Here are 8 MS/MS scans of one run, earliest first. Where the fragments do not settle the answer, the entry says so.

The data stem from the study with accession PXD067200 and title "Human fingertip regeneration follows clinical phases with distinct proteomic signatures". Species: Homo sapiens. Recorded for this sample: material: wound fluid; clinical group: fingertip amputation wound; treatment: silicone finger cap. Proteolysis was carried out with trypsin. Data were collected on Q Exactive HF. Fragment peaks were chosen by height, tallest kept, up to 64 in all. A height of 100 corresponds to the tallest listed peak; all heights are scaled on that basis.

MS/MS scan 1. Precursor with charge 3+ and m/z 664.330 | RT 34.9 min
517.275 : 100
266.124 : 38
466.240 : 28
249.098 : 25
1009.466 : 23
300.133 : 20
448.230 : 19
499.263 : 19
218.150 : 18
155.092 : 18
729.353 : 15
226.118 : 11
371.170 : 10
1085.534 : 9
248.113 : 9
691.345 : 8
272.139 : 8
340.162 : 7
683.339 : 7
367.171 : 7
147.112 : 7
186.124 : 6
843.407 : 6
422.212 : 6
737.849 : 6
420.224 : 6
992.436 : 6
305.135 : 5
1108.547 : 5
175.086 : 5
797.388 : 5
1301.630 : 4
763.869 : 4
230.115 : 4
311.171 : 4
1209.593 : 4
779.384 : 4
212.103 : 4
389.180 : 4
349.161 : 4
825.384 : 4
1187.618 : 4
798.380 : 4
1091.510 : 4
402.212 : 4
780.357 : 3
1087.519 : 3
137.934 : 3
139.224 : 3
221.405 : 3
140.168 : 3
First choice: HQTVPQNTGGKNPDPW[Oxidation]AK - 75%
Annotated peaks:
mz,ion
147.112,y1
175.086,b3-H2O++
186.124,internal GK
212.103,internal NP
218.150,y2
226.118,internal PQ
230.115,internal QT
248.113,b2-H2O
249.098,b2-NH3
266.124,b2
272.139,internal PW[Oxidation]-CO
300.133,internal PW[Oxidation]
340.162,internal PQN
349.161,b3-H2O
367.171,b3
371.170,internal PW[Oxidation]A
402.212,y3-H2O
420.224,y3
448.230,b4-H2O
466.240,b4
499.263,y4-H2O
517.275,y4
691.345,b6
729.353,y6
737.849,b14++
825.384,y7-H2O
843.407,y7
1085.534,y10

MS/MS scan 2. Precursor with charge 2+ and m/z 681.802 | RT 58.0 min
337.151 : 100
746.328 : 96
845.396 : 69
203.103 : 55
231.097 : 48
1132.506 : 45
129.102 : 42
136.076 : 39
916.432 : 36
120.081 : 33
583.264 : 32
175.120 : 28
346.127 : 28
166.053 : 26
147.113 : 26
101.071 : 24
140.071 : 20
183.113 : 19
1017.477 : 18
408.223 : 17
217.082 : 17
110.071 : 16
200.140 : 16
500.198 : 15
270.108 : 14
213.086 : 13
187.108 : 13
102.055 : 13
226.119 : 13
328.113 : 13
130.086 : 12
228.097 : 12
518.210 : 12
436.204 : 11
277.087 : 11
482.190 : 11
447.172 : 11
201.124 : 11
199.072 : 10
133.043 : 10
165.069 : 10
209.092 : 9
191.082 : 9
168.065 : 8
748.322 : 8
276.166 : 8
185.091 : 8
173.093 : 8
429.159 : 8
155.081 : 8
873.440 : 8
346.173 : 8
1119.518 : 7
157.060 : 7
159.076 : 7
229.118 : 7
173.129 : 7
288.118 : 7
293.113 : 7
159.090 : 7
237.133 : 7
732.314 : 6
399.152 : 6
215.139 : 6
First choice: TEDTAVYYC[Propionamide]AR - 70%
Annotated peaks:
mz,ion
102.055,immonium E
136.076,immonium Y
155.081,internal TA-H2O
173.093,internal TA
175.120,y1
199.072,internal DT-H2O
203.103,a2
213.086,b2-H2O
217.082,internal DT
231.097,b2
270.108,internal DTA-H2O
288.118,internal DTA
328.113,b3-H2O
346.127,b3
429.159,b4-H2O
447.172,b4
500.198,b5-H2O
518.210,b5
583.264,y4
746.328,y5
845.396,y6
916.432,y7
1017.477,y8
1132.506,y9

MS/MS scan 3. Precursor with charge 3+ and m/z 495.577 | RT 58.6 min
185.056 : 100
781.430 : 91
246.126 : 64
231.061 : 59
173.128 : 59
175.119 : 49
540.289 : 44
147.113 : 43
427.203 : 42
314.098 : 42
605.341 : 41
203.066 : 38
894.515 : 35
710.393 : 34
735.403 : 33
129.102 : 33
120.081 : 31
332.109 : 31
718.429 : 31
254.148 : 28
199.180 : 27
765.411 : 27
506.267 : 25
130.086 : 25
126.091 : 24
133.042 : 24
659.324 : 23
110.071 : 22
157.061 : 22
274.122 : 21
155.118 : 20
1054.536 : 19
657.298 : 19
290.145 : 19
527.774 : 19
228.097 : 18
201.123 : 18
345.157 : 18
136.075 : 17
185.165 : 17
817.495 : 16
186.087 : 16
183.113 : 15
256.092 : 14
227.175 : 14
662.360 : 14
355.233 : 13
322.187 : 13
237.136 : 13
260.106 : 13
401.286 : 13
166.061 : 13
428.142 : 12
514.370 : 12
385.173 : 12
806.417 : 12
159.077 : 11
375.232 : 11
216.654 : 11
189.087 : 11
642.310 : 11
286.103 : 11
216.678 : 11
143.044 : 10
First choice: DDTVC[Carbamidomethyl]LAK[Acetyl]LHDR - 90%
Modified residues: carbamidomethylation on C5 and acetylation on K8
Formula: C61H101N19O22S
Theoretical neutral mass: 1483.7089 Da
Taxon: Homo sapiens
Order taken from the database: none
Annotated peaks:
mz,ion
110.071,immonium H
126.091,immonium K(ac)-NH3
133.042,immonium C(cam)
175.119,y1
203.066,a2
231.061,b2
290.145,y2
314.098,b3-H2O
332.109,b3
345.157,internal C[Carbamidomethyl]LA
355.233,internal LAK[Acetyl]
427.203,y3
527.774,y8++
540.289,y4
710.393,y5
781.430,y6
894.515,y7
1054.536,y8

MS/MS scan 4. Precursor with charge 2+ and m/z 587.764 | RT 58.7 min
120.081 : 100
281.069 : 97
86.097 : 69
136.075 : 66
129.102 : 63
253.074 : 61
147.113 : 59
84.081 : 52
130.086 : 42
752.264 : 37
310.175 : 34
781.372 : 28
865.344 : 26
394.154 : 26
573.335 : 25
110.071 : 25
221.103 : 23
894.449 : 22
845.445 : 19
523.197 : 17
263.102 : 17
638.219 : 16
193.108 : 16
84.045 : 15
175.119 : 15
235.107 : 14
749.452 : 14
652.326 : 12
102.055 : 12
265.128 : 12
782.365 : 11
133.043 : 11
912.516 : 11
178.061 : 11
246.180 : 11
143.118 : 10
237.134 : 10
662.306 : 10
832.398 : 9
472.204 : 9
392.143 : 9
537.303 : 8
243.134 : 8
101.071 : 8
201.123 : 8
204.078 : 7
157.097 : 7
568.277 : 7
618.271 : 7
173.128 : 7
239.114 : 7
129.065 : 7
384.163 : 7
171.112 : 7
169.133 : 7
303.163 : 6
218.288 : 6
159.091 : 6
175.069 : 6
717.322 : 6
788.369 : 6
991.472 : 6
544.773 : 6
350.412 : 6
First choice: C[Pyro-carbamidomethyl]HLEDNLYK - 75%
Annotated peaks:
mz,ion
84.045,immonium E-H2O
84.081,immonium K-NH3
86.097,immonium L/I
102.055,immonium E
110.071,immonium H
129.102,y1-H2O
130.086,y1-NH3
136.075,immonium Y
147.113,y1
243.134,internal LE
253.074,a2
281.069,b2
310.175,y2
394.154,b3
472.204,internal LEDN
523.197,b4
537.303,y4
638.219,b5
652.326,y5
752.264,b6
781.372,y6
865.344,b7
894.449,y7

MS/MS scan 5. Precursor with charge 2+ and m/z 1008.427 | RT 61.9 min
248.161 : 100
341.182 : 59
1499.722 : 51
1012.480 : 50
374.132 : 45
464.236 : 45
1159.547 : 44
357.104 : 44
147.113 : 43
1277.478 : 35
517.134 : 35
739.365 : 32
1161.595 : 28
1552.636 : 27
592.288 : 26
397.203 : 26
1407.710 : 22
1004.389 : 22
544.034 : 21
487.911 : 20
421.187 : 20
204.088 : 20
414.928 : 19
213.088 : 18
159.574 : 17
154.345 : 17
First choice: N[Ammonia-loss]GSDC[Carbamidomethyl]PDKFC[Carbamidomethyl]LFQSETK - 70%
Annotated peaks:
mz,ion
147.113,y1
213.088,internal PD
248.161,y2
341.182,internal PDK
357.104,b4
464.236,y4
517.134,b5
592.288,y5
739.365,y6
1004.389,b9
1012.480,y8
1159.547,y9
1499.722,y12
1552.636,b13

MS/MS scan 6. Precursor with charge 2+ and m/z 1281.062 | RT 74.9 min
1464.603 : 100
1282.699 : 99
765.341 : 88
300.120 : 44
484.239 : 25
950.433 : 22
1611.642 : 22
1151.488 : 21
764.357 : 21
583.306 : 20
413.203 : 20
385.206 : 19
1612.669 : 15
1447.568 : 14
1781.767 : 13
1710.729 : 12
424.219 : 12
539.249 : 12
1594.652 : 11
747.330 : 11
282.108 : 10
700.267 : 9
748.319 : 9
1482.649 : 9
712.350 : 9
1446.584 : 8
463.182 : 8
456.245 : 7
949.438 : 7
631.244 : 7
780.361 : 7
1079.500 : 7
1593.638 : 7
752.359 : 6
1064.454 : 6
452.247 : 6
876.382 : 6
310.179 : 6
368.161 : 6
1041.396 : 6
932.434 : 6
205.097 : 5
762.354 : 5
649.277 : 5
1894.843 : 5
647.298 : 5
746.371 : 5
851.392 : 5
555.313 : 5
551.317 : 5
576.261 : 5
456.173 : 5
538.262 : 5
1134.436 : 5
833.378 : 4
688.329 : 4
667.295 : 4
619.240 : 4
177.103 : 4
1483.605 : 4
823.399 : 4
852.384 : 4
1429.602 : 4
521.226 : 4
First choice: GFYPSDISVEWESNGQPEN[Deamidated]NYK - 75%; GFYPSDISVEWESN[Deamidated]GQPENNYK - 20%
Same sequence; the site is what is uncertain.
Taxon: Homo sapiens
Annotated peaks, assuming the first:
mz,ion
177.103,a2
205.097,b2
282.108,internal PSD-H2O
300.120,internal PSD
310.179,y2
368.161,b3
413.203,internal PSDI
424.219,y3
456.173,internal PEN[Deamidated]N
463.182,internal YPSD
539.249,y4
619.240,internal PEN[Deamidated]NY
747.330,y6-H2O
748.319,y6-NH3
752.359,a7
762.354,b7-H2O
765.341,y6
780.361,b7
876.382,y7-NH3
950.433,y8
1064.454,y9
1151.488,y10
1594.652,b14-NH3
1781.767,y15
1894.843,y16

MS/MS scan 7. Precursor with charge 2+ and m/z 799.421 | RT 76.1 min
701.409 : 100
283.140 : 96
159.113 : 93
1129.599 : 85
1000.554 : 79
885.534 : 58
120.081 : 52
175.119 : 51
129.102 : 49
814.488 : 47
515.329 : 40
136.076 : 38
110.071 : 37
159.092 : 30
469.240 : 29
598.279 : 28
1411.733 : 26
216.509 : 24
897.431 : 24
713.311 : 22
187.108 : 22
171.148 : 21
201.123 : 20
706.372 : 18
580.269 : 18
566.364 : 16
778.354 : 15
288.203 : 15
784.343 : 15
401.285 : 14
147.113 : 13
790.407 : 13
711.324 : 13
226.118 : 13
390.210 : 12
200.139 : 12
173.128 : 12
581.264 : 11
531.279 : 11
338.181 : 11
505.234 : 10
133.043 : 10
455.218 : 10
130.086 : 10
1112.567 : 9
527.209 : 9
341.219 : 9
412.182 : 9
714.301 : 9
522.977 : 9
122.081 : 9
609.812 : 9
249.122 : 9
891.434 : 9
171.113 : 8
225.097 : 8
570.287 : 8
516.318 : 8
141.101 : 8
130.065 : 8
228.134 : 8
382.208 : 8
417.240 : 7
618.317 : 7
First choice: SVN[Ammonia-loss]GKEDAIWNLLR - 70%
Annotated peaks:
mz,ion
159.092,immonium W
159.113,a2
175.119,y1
187.108,b2
200.139,internal NL-CO
228.134,internal NL
283.140,internal N[Ammonia-loss]GK
288.203,y2
341.219,internal NLL
382.208,internal VN[Ammonia-loss]GK
401.285,y3
412.182,internal N[Ammonia-loss]GKE
469.240,b5
515.329,y4
570.287,a6
580.269,b6-H2O
598.279,b6
701.409,y5
706.372,y12++
713.311,b7
784.343,b8
790.407,p-H2O++
814.488,y6
885.534,y7
897.431,b9
1000.554,y8
1112.567,y9-NH3
1129.599,y9
1411.733,y12

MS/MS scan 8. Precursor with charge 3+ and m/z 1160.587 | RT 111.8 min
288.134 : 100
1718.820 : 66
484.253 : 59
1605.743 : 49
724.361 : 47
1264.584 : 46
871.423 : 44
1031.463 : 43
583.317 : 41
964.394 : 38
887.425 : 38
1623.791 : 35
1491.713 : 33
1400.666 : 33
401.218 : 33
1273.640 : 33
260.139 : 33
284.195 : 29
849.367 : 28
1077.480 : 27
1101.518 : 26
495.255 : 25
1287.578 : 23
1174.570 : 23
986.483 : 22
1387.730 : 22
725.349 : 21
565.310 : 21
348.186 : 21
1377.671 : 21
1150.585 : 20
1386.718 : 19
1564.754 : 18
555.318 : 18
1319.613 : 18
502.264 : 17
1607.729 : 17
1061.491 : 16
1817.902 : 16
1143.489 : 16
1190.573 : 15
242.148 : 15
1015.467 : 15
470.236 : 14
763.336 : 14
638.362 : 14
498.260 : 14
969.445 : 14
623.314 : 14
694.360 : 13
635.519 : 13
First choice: DLGEENFK[Carbamidomethyl]ALVLIAFAQYLQQC[Carbamidomethyl]PFEDHVK - 20%; DLGEE[Carbamidomethyl]NFKALVLIAFAQYLQQC[Carbamidomethyl]PFEDHVK - 5%; D[Carbamidomethyl]LGEENFKALVLIAFAQYLQQC[Carbamidomethyl]PFEDHVK - 5%; DLGE[Carbamidomethyl]ENFKALVLIAFAQYLQQC[Carbamidomethyl]PFEDHVK - 5%
Same sequence; the site is what is uncertain.
Annotated peaks, assuming the first:
mz,ion
498.260,y4
871.423,y7
1031.463,y8
1061.491,b9
1174.570,b10
1273.640,b11
1287.578,y10
1386.718,b12
1387.730,b12 iso1
1400.666,y11
1491.713,b25++